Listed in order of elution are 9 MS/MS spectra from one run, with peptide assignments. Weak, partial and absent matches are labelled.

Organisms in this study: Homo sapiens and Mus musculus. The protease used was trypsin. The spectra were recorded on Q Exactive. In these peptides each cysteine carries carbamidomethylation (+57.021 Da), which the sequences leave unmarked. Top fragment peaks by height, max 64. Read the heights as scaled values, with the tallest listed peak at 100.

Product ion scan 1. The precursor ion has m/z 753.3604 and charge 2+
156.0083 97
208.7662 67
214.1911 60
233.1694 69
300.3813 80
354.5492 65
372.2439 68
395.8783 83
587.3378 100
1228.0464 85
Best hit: ATDRGSESDKHFR - tentative, 60%
Fragment matches:
ion	m/z
y4	587.34

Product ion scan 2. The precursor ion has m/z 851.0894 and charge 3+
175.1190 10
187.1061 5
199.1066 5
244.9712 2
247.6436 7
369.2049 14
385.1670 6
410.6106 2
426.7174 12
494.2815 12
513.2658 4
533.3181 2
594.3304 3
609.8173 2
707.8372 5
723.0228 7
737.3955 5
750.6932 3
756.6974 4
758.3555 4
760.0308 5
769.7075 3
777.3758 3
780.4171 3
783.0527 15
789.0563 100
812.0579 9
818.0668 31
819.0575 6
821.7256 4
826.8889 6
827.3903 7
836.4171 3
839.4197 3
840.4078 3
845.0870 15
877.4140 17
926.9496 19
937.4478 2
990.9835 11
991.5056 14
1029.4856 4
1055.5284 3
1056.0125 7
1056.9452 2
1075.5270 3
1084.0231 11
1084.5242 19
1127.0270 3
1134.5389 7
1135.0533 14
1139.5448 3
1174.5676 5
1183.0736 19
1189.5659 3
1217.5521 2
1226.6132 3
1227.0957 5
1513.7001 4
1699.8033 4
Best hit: VSPTGEKVTHTGQVYDDKDYRR - confident, 99%
Fragment matches:
ion	m/z
y1	175.12
b2	187.11
y3^2	247.64
y5^2	369.20
PTGE internal	385.17
y6^2	426.72
y3	494.28
PTGEK internal	513.27
y11^2	707.84
y5	737.40
y19^3	756.70
y12^2	758.36
b8-H2O	780.42
y20^3	789.06
y21^3	818.07
y13^2	826.89
y13^2 13C	827.39
precursor-H2O^3	845.09
y14^2	877.41
y15^2	926.95
y16^2	990.98
b19^2	1029.49
y17^2	1055.53
y18-NH3^2	1075.53
y18^2	1084.02
y18^2 13C	1084.52
y19^2	1134.54
y20-NH3^2	1174.57
y20^2	1183.07
b16	1699.80

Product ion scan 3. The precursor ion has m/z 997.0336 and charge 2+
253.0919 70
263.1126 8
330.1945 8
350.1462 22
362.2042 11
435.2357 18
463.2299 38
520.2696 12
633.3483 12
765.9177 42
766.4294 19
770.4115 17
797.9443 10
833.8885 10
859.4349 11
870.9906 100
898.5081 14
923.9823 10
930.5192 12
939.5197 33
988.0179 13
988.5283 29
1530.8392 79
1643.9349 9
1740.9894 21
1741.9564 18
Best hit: DHPLPEVAHVKHLSASQK - confident, 99%
Fragment matches:
ion	m/z
b2	253.09
b3	350.15
y3	362.20
a4	435.24
b4	463.23
y5	520.27
y6	633.35
y14^2	765.92
y7	770.41
b8	859.43
y16^2	870.99
y8	898.51
b17^2	923.98
y17-H2O^2	930.52
y17^2	939.52
precursor-H2O^2	988.02
precursor-NH3^2	988.53
y14	1530.84
y15	1643.93
y16	1740.99

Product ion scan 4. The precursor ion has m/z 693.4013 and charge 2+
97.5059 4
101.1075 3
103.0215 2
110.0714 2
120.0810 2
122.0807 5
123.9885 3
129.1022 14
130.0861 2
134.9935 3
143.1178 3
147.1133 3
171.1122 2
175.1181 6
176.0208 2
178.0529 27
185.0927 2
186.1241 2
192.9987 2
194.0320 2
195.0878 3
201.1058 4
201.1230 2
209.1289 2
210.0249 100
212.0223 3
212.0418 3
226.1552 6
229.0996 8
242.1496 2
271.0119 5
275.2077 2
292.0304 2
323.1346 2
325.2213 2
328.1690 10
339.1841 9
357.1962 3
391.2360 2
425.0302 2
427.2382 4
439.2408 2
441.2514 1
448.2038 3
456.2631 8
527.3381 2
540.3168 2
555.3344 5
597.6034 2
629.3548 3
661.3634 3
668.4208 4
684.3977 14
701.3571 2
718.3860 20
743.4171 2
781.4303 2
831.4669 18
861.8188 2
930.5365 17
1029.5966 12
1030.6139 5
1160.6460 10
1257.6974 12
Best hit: KPMVVLGSSALQR - confident, 99%
Fragment matches:
ion	m/z
a1	101.11
y1	175.12
b2-NH3	209.13
b2	226.16
PMV internal	328.17
b3-H2O	339.18
b3	357.20
PMVV internal	427.24
b4-NH3	439.24
b9-H2O^2	441.25
b4	456.26
a5	527.34
b5	555.33
y12^2	629.35
y6	661.36
b6	668.42
precursor-H2O^2	684.40
y7-NH3	701.36
y7	718.39
y8	831.47
y9	930.54
y10	1029.60
y11	1160.65
y12	1257.70

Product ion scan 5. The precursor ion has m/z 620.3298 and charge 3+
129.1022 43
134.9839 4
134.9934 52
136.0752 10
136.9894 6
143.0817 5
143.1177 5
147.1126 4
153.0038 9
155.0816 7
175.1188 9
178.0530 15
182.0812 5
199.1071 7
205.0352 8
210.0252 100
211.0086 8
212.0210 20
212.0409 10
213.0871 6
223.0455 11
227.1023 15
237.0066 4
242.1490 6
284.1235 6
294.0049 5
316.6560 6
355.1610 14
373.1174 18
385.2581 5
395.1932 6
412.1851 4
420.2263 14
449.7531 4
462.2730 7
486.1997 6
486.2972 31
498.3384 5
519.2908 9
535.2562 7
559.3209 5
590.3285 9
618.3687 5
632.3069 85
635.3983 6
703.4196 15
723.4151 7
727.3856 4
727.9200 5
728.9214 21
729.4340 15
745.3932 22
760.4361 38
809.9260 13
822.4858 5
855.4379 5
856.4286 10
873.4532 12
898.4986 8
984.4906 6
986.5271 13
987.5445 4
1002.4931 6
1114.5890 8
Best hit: AAVKGYLGPEQLPDCLK - confident, 99%
Fragment matches:
ion	m/z
y1-H2O	129.10
immonium Y	136.08
b2	143.08
y1	147.11
b3	242.15
GPE internal	284.12
y5^2	316.66
PEQ internal	355.16
PDC internal	373.12
GPEQ internal	412.19
y3	420.23
KGYL internal	462.27
LPDC internal	486.20
y4	535.26
b6	590.33
y5	632.31
b7	703.42
y6-H2O	727.39
y6	745.39
b8	760.44
y7-H2O	855.44
y7-NH3	856.43
y7	873.45
y8-H2O	984.49
b10	986.53
y8	1002.49
b11	1114.59

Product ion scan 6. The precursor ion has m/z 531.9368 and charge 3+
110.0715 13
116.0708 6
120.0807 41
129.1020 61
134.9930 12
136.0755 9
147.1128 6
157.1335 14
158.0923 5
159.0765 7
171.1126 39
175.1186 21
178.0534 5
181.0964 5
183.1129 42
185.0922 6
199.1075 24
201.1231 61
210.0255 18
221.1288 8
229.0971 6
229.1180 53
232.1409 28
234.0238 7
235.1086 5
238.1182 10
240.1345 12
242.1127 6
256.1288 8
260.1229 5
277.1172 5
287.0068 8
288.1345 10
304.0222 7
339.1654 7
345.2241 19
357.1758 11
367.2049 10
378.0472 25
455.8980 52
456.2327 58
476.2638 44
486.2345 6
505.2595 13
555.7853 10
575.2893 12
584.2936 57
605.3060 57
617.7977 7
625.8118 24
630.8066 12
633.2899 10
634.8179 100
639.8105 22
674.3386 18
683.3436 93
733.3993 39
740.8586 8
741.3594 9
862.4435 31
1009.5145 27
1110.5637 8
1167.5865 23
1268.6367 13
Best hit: LDPTGTFEKEMIGR - confident, 99%
Fragment matches:
ion	m/z
immonium F	120.08
y1-NH3	158.09
TG internal	159.08
IG internal	171.11
y1	175.12
PT-H2O internal	181.10
PT internal	199.11
a2	201.12
b2	229.12
y2	232.14
PTG-H2O internal	238.12
TGT-H2O internal	242.11
PTG internal	256.13
TGT internal	260.12
FE internal	277.12
y3	345.22
PTGT internal	357.18
y6^2	367.20
y12^3	455.90
y12^3 13C	456.23
y4	476.26
y8^2	505.26
y9^2	555.79
y10-H2O^2	575.29
y10^2	584.29
y5	605.31
y11-H2O^2	625.81
PTGTFE internal	633.29
y11^2	634.82
y12-H2O^2	674.34
y12^2	683.34
y6	733.40
y13^2	740.86
y13^2 13C	741.36
y7	862.44
y8	1009.51
y9	1110.56
y10	1167.59
y11	1268.64

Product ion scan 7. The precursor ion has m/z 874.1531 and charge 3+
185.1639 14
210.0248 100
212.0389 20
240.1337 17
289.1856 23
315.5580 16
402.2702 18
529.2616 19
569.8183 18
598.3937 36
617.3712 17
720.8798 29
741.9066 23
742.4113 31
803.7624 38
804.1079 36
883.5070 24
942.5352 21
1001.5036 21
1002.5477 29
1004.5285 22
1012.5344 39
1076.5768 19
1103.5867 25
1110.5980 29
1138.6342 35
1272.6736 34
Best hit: VLKEFHQAGKPIGLCCIAPVLAAK - fairly confident, 90%
Fragment matches:
ion	m/z
a2	185.16
y3	289.19
y4	402.27
b10^2	569.82
y6	598.39
b5	617.37
y14^2	741.91
y14^2 13C	742.41
y9	942.54
y19^2	1002.55
b10	1138.63
y12	1272.67

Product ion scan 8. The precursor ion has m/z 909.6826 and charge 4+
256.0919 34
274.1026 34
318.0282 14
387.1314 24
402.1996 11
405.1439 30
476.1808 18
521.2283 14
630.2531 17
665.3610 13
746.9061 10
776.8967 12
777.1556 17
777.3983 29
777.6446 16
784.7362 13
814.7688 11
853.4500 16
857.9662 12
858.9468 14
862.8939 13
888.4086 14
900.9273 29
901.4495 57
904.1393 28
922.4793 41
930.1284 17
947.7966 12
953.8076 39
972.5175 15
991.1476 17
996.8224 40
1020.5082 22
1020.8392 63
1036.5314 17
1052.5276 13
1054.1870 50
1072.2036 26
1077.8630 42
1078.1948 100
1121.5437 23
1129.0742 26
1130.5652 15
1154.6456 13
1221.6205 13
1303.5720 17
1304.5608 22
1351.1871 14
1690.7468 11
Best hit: [Acetyl]-SGSMATAEASGSDGKGQEVETSVTYYRLEEVAKR - fairly confident, 90%
Fragment matches:
ion	m/z
b3-H2O	256.09
b3	274.10
b4-H2O	387.13
b4	405.14
b5	476.18
b7-H2O	630.25
y14^2	857.97
y15^2	922.48
y25^3	930.13
y26^3	953.81
y27^3	996.82
y28^3	1020.51
y28^3 13C	1020.84
y17^2	1036.53
y29^3	1054.19
y30^3	1077.86
y30^3 13C	1078.19
y31^3	1121.54
y19^2	1129.07
y24^2	1351.19

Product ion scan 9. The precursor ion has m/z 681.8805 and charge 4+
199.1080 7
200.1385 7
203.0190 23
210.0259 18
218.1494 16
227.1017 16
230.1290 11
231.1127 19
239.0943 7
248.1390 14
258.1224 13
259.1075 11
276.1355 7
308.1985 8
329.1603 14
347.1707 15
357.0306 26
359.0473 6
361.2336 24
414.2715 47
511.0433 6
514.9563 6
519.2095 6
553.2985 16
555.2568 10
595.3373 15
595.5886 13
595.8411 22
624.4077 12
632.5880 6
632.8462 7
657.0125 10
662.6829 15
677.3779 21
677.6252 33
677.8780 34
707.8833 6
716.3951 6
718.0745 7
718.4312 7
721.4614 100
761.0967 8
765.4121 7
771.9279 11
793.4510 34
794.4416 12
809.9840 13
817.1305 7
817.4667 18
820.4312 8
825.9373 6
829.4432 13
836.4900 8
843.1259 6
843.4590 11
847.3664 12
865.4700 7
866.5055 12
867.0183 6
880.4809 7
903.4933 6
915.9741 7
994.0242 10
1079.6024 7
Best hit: QFAPEYEKIANILKDKDPPIPVAK - confident, 99%
Fragment matches:
ion	m/z
PE-CO internal	199.11
y2-H2O	200.14
y2	218.15
PE internal	227.10
a2	248.14
b2-H2O	258.12
b2-NH3	259.11
b2	276.14
PPI internal	308.20
b3-H2O	329.16
b3	347.17
y7^2	361.23
y4	414.27
PEYE internal	519.21
b5-H2O	555.26
y21^4	595.34
y21^4 13C	595.59
y11-NH3^2	595.84
y6	624.41
precursor-H2O^4	677.38
precursor-NH3^4	677.63
precursor-NH3^4 13C	677.88
y19^3	718.07
y7	721.46
y20^3	761.10
y21^3	793.45
y15^2	809.98
y22^3	817.13
y22^3 13C	817.47
y8	836.49
b7-H2O	847.37
b17-NH3^2	994.02
y10	1079.60